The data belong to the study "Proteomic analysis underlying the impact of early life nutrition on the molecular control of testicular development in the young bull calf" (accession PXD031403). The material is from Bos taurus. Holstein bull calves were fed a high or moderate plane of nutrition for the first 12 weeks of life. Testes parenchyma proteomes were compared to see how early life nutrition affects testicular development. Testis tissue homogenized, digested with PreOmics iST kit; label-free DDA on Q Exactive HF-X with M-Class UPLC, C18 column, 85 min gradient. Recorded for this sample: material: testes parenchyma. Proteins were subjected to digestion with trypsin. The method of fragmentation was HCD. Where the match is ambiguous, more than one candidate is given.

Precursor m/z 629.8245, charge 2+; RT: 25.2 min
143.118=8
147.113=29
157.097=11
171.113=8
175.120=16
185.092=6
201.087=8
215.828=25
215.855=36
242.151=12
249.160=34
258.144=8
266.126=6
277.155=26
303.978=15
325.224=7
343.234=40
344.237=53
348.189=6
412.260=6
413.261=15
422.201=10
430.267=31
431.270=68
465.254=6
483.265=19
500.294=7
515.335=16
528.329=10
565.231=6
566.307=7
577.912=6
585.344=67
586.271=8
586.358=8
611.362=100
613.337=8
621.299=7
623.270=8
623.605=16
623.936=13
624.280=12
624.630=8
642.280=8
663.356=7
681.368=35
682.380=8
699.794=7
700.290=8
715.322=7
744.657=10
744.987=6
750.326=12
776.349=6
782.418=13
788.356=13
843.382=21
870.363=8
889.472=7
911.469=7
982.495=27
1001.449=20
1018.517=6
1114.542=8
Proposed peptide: YLAETPGAATHK
How sure: strong, 90%
Competing matches: none close
Modifications: none
Error: -0.7 ppm
Explained intensity: 17%
Backbone bonds with an ion: 5 of 11
Species: Bos taurus
Precursor neutral mass: 1257.634 Da
Fragment assignments: 681.37 (y7); 249.16 (a2); 147.11 (y1); 982.50 (y10); 277.16 (b2); 782.42 (y8); 663.36 (y7-18); 566.31 (y6-18); 348.19 (b3)